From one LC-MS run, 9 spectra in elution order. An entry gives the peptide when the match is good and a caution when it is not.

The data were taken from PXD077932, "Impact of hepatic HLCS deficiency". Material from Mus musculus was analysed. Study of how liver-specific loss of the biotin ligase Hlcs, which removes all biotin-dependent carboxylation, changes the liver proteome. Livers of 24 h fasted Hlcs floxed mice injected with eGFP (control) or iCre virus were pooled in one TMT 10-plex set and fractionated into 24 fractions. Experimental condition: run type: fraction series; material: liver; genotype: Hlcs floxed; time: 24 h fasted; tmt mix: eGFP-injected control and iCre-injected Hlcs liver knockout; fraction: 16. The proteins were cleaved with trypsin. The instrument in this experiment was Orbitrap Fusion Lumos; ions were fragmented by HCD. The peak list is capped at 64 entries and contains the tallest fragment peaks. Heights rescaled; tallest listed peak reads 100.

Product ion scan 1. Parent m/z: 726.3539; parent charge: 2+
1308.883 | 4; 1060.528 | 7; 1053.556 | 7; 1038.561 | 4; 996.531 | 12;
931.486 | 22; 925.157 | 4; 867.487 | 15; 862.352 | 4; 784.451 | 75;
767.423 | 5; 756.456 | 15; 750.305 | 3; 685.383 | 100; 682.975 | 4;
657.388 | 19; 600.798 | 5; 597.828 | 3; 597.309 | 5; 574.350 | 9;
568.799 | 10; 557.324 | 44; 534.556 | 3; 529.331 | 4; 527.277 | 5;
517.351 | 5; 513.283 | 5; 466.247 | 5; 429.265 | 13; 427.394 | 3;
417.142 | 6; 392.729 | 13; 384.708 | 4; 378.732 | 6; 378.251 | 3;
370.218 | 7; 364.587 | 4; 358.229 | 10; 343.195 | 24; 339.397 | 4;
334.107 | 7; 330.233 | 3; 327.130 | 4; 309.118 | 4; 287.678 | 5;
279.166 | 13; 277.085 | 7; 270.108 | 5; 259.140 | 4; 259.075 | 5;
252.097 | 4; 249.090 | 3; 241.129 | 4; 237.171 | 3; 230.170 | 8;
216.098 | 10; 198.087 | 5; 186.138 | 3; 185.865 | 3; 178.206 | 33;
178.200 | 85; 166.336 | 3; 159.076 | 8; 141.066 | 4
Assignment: (+229.16)-QAQQVM(+15.99)EGTGAS (almost certain, 99%)
Share of listed intensity explained: 54%
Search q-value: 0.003
Protein's organism: Mus musculus
Interpreted peaks: 358.229 [b1]; 429.265 [b2]; 557.324 [b3]; 685.383 [b4]; 784.451 [b5]; 931.486 [b6]; 1060.528 [b7]; 159.076 [y2-H2O]; 216.098 [y3-H2O]; 767.423 [b5-NH3]; 867.487 [b6-CH4SO]; 996.531 [b7-CH4SO]; 1053.556 [b8-CH4SO]; 330.233 [a1]; 529.331 [a3]; 657.388 [a4]; 756.456 [a5]; 249.090 [internal M(+15.99)E-CO]; 259.075 [internal M(+15.99)E-H2O]; 277.085 [internal M(+15.99)E]; 334.107 [internal M(+15.99)EG]; 230.170 [tag ion]

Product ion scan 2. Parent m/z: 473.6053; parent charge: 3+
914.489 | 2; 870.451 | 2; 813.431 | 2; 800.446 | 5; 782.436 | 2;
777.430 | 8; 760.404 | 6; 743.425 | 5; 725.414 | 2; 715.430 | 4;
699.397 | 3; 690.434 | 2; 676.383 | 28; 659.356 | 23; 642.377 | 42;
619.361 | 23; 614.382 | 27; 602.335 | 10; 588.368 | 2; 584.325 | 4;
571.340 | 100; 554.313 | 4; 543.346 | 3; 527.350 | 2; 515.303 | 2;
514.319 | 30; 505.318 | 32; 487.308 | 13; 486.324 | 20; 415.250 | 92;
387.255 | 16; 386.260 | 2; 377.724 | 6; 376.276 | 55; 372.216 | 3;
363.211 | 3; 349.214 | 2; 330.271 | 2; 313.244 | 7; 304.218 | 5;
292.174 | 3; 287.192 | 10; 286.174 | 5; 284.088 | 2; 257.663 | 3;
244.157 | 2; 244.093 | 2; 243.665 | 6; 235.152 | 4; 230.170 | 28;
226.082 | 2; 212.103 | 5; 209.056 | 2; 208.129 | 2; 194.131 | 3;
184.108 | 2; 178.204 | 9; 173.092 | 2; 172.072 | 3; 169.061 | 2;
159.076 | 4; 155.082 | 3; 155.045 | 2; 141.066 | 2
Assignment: (+229.16)-GQVGATGNEK(+229.16) (almost certain, 99%)
Share of listed intensity explained: 86%
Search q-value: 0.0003
Protein's organism: Mus musculus
Interpreted peaks: 376.276 [y1]; 505.318 [y2]; 619.361 [y3]; 676.383 [y4]; 777.430 [y5]; 287.192 [b1]; 415.250 [b2]; 514.319 [b3]; 571.340 [b4]; 642.377 [b5]; 743.425 [b6]; 800.446 [b7]; 914.489 [b8]; 487.308 [y2-H2O]; 244.157 [y2-H2O²⁺]; 602.335 [y3-NH3]; 659.356 [y4-NH3]; 760.404 [y5-NH3]; 554.313 [b4-NH3]; 725.414 [b6-H2O]; 782.436 [b7-H2O]; 387.255 [a2]; 486.324 [a3]; 543.346 [a4]; 614.382 [a5]; 715.430 [a6]; 141.066 [internal TG-H2O]; 155.082 [internal AT-H2O]; 159.076 [internal TG]; 172.072 [internal GN]; 173.092 [internal AT]; 226.082 [internal NE-H2O]; 244.093 [internal NE]; 230.170 [tag ion]

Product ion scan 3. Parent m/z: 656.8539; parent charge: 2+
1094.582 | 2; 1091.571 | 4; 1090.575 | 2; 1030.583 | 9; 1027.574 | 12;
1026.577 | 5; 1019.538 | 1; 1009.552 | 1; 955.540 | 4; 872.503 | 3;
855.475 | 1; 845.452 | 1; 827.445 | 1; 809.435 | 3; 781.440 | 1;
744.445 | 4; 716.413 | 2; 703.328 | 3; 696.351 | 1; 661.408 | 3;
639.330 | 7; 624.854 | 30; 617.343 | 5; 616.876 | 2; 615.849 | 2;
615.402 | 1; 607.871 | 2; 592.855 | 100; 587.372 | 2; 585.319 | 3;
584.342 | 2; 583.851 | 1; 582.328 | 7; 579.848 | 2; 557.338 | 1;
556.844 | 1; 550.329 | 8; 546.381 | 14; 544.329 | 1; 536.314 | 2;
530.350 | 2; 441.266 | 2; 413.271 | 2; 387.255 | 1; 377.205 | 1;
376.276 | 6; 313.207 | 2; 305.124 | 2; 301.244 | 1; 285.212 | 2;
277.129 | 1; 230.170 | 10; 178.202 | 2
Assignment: (+229.16)-M(+15.99)QM(+15.99)DGLK(+229.16) (highly likely, 90%)
Share of listed intensity explained: 26%
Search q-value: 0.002
Protein's organism: Mus musculus
Interpreted peaks: 376.276 [y1]; 546.381 [y3]; 661.408 [y4]; 377.205 [b1]; 744.445 [y5-CH4SO]; 872.503 [y6-CH4SO]; 441.266 [b2-CH4SO]; 703.328 [b4-CH4SO]; 624.854 [precursor-CH4SO²⁺]; 230.170 [tag ion]

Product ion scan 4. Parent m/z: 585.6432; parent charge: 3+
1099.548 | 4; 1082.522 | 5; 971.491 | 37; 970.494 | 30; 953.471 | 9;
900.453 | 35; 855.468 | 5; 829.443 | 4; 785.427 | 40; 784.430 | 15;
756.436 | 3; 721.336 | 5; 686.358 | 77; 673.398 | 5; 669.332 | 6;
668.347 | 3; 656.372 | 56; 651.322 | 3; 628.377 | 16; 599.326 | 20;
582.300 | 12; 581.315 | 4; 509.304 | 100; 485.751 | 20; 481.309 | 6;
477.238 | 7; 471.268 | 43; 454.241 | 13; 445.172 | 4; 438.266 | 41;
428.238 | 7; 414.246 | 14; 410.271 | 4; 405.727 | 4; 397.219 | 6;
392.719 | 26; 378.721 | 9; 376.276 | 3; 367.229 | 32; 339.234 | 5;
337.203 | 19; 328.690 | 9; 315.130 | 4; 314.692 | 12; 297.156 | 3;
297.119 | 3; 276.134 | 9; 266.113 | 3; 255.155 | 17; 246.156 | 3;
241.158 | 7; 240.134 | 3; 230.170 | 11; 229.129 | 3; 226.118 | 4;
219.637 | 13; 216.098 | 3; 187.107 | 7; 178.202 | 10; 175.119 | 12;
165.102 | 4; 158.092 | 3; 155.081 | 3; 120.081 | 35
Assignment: (+229.16)-HAAFQADVSQGPAAR (almost certain, 99%)
Share of listed intensity explained: 89%
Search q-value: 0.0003
Protein's organism: Mus musculus
Interpreted peaks: 175.119 [y1]; 246.156 [y2]; 414.246 [y4]; 471.268 [y5]; 599.326 [y6]; 686.358 [y7]; 785.427 [y8]; 900.453 [y9]; 971.491 [y10]; 1099.548 [y11]; 367.229 [b1]; 438.266 [b2]; 219.637 [b2²⁺]; 509.304 [b3]; 255.155 [b3²⁺]; 656.372 [b4]; 328.690 [b4²⁺]; 784.430 [b5]; 392.719 [b5²⁺]; 855.468 [b6]; 428.238 [b6²⁺]; 970.494 [b7]; 485.751 [b7²⁺]; 158.092 [y1-NH3]; 229.129 [y2-NH3]; 397.219 [y4-NH3]; 454.241 [y5-NH3]; 582.300 [y6-NH3]; 668.347 [y7-H2O]; 669.332 [y7-NH3]; 1082.522 [y11-NH3]; 953.471 [b7-NH3]; 477.238 [b7-NH3²⁺]; 339.234 [a1]; 410.271 [a2]; 481.309 [a3]; 628.377 [a4]; 756.436 [a5]; 155.081 [internal GP]; 187.107 [internal VS]; 216.098 [internal SQ]; 226.118 [internal GPA]; 240.134 [internal PAA]; 276.134 [internal FQ]; 297.156 [internal GPAA]; 315.130 [internal QAD]; 120.081 [immonium F]; 230.170 [tag ion]

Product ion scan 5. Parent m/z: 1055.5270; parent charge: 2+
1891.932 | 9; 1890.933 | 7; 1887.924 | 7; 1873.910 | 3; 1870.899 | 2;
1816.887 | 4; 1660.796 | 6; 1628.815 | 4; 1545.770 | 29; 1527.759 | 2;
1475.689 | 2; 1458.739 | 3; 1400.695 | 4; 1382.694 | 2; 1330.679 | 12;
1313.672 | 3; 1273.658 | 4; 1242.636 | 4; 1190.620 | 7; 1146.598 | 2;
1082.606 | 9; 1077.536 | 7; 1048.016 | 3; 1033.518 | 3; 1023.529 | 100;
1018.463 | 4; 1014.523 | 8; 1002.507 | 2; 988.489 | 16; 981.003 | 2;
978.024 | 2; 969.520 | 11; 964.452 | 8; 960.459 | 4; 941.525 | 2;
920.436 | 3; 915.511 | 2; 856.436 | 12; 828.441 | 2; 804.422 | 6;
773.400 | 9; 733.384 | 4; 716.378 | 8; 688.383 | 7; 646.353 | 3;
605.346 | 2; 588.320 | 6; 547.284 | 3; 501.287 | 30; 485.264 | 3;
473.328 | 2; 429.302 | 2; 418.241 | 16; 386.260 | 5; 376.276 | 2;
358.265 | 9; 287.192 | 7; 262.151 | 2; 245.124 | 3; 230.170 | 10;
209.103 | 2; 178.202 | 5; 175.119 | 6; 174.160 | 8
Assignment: (+229.16)-GVDSQGM(+15.99)LLC(+57.02)ASVEGVSR (almost certain, 99%)
Share of listed intensity explained: 76%
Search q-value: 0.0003
Protein's organism: Mus musculus
Interpreted peaks: 175.119 [y1]; 262.151 [y2]; 418.241 [y4]; 547.284 [y5]; 646.353 [y6]; 733.384 [y7]; 804.422 [y8]; 964.452 [y9]; 1077.536 [y10]; 1190.620 [y11]; 287.192 [b1]; 386.260 [b2]; 501.287 [b3]; 588.320 [b4]; 716.378 [b5]; 773.400 [b6]; 920.436 [b7]; 1033.518 [b8]; 1146.598 [b9]; 245.124 [y2-NH3]; 1273.658 [y12-CH4SO]; 1330.679 [y13-CH4SO]; 1458.739 [y14-CH4SO]; 1660.796 [y16-CH4SO]; 856.436 [b7-CH4SO]; 969.520 [b8-CH4SO]; 1082.606 [b9-CH4SO]; 1242.636 [b10-CH4SO]; 1313.672 [b11-CH4SO]; 1400.695 [b12-CH4SO]; 1545.770 [b13-H2O]; 1628.815 [b14-CH4SO]; 358.265 [a2]; 688.383 [a5]; 1023.529 [precursor-CH4SO²⁺]; 230.170 [tag ion]

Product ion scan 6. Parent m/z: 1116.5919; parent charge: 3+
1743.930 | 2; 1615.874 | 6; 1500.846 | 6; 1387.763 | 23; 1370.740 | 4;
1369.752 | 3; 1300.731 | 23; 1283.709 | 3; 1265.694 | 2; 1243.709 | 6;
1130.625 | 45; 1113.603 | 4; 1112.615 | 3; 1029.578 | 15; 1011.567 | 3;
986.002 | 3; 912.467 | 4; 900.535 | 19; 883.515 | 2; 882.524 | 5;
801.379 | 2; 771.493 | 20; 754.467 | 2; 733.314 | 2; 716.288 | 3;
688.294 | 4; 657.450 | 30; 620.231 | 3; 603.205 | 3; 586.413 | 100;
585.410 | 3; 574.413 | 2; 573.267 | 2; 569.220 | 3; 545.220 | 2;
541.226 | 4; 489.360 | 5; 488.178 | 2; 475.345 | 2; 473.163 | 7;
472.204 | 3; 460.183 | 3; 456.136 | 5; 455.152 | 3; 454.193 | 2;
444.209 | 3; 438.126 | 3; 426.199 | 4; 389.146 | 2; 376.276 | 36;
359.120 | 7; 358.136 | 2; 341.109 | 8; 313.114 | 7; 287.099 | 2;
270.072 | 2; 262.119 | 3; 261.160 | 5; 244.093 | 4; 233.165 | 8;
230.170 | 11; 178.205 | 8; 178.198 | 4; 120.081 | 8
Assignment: (+229.16)-NPQREEIIGNGEQQFIYIENGDVVK(+229.16) (about even, 60%); another sequence or form (about even, 40%)
Interpreted peaks: 376.276 [y1]; 475.345 [y2]; 574.413 [y3]; 1265.694 [y9]; 120.081 [immonium F]; 230.170 [tag ion]

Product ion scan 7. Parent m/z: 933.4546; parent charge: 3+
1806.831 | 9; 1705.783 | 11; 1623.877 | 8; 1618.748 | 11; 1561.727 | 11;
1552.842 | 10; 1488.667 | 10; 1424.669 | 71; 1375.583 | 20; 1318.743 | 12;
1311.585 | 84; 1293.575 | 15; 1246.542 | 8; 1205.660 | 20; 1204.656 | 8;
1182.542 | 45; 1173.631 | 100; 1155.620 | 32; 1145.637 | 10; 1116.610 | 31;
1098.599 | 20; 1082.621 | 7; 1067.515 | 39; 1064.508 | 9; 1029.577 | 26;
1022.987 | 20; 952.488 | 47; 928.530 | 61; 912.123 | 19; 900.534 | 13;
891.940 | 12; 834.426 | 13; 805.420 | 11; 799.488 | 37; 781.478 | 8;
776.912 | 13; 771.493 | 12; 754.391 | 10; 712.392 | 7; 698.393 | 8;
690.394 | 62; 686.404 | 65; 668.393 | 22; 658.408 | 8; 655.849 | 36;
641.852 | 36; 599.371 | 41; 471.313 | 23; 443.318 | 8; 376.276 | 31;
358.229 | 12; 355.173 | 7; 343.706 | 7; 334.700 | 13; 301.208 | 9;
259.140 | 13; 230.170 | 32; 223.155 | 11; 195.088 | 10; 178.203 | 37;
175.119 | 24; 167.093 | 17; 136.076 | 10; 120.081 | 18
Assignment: (+229.16)-AGLQSLETSGHLEDDFDM(+15.99)FALTR (almost certain, 99%)
Share of listed intensity explained: 83%
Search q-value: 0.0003
Protein's organism: Mus musculus
Interpreted peaks: 175.119 [y1]; 754.391 [y6]; 1246.542 [y10]; 1375.583 [y11]; 1488.667 [y12]; 301.208 [b1]; 358.229 [b2]; 471.313 [b3]; 599.371 [b4]; 686.404 [b5]; 799.488 [b6]; 928.530 [b7]; 1029.577 [b8]; 1116.610 [b9]; 1173.631 [b10]; 655.849 [b11²⁺]; 712.392 [b12²⁺]; 776.912 [b13²⁺]; 834.426 [b14²⁺]; 891.940 [b15²⁺]; 1022.987 [b17²⁺]; 259.140 [y2-NH3]; 690.394 [y6-CH4SO]; 805.420 [y7-CH4SO]; 952.488 [y8-CH4SO]; 1067.515 [y9-CH4SO]; 1182.542 [y10-CH4SO]; 1311.585 [y11-CH4SO]; 1424.669 [y12-CH4SO]; 1561.727 [y13-CH4SO]; 1618.748 [y14-CH4SO]; 1705.783 [y15-CH4SO]; 1806.831 [y16-CH4SO]; 668.393 [b5-H2O]; 781.478 [b6-H2O]; 1098.599 [b9-H2O]; 1155.620 [b10-H2O]; 443.318 [a3]; 658.408 [a5]; 771.493 [a6]; 900.534 [a7]; 1145.637 [a10]; 912.123 [precursor-CH4SO³⁺]; 167.093 [internal GH-CO]; 195.088 [internal GH]; 120.081 [immonium F]; 230.170 [tag ion]

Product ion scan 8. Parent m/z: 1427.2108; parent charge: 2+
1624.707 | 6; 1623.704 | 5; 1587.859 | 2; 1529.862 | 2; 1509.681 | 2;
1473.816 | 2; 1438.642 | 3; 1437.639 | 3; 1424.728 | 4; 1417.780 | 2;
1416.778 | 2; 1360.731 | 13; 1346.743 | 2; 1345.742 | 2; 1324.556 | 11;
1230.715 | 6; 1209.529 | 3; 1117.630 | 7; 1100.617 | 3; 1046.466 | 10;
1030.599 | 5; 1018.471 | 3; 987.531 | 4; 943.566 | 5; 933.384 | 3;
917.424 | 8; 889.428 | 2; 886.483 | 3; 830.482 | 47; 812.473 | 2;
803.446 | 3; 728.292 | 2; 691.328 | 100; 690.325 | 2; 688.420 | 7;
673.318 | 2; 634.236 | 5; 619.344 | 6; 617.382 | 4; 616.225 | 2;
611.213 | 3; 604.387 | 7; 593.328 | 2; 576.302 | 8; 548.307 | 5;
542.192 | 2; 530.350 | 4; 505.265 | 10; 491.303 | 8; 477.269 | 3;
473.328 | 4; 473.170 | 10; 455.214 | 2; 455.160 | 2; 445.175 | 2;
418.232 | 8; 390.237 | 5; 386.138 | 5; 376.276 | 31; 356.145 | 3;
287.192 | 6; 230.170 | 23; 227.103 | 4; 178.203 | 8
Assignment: (+229.16)-GMSADPEEYDLADLSSLPEIDK(+229.16) (almost certain, 99%)
Share of listed intensity explained: 78%
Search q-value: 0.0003
Protein's organism: Mus musculus
Interpreted peaks: 376.276 [y1]; 491.303 [y2]; 604.387 [y3]; 830.482 [y5]; 943.566 [y6]; 1030.599 [y7]; 1117.630 [y8]; 1230.715 [y9]; 1345.742 [y10]; 1416.778 [y11]; 1529.862 [y12]; 287.192 [b1]; 418.232 [b2]; 505.265 [b3]; 576.302 [b4]; 691.328 [b5]; 917.424 [b7]; 1046.466 [b8]; 1209.529 [b9]; 1324.556 [b10]; 1437.639 [b11]; 1623.704 [b13]; 812.473 [y5-H2O]; 673.318 [b5-H2O]; 390.237 [a2]; 477.269 [a3]; 548.307 [a4]; 889.428 [a7]; 1018.471 [a8]; 227.103 [internal PE]; 356.145 [internal PEE]; 455.214 [internal PEID]; 634.236 [internal PEEYD]; 230.170 [tag ion]; 1346.743 [y10 M+1]; 1417.780 [y11 M+1]; 1438.642 [b11 M+1]; 1624.707 [b13 M+1]

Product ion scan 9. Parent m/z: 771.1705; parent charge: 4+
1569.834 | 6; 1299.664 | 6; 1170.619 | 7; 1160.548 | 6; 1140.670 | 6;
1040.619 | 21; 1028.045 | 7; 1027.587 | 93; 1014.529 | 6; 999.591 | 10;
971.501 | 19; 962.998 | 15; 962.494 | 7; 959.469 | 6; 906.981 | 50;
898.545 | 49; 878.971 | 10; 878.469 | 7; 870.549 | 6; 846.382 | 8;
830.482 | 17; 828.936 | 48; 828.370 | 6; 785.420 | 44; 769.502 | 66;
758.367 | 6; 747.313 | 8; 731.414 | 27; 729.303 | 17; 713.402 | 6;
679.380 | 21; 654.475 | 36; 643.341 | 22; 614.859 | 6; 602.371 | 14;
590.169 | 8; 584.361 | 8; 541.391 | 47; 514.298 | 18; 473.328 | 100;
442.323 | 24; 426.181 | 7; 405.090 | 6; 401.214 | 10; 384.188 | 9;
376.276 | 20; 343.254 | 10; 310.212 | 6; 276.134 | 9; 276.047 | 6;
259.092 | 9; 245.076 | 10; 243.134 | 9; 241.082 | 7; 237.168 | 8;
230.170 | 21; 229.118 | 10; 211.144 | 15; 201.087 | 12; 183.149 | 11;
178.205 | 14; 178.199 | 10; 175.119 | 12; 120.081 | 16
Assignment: (+229.16)-LVVLDEELEGVSPDELK(+229.16)DELPER (almost certain, 99%)
Share of listed intensity explained: 66%
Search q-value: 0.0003
Protein's organism: Mus musculus
Interpreted peaks: 175.119 [y1]; 401.214 [y3]; 514.298 [y4]; 643.341 [y5]; 758.367 [y6]; 614.859 [y8²⁺]; 679.380 [y9²⁺]; 1569.834 [y11]; 785.420 [y11²⁺]; 828.936 [y12²⁺]; 878.469 [y13²⁺]; 906.981 [y14²⁺]; 971.501 [y15²⁺]; 1028.045 [y16²⁺]; 343.254 [b1]; 442.323 [b2]; 541.391 [b3]; 654.475 [b4]; 769.502 [b5]; 898.545 [b6]; 1027.587 [b7]; 1140.670 [b8]; 384.188 [y3-NH3]; 962.494 [y15-H2O²⁺]; 962.998 [y15-NH3²⁺]; 870.549 [a6]; 999.591 [a7]; 183.149 [internal LP-CO]; 211.144 [internal LP]; 229.118 [internal LD]; 241.082 [internal EE-H2O]; 243.134 [internal EL]; 245.076 [internal DE]; 259.092 [internal EE]; 230.170 [tag ion]; 878.971 [y13²⁺ M+1]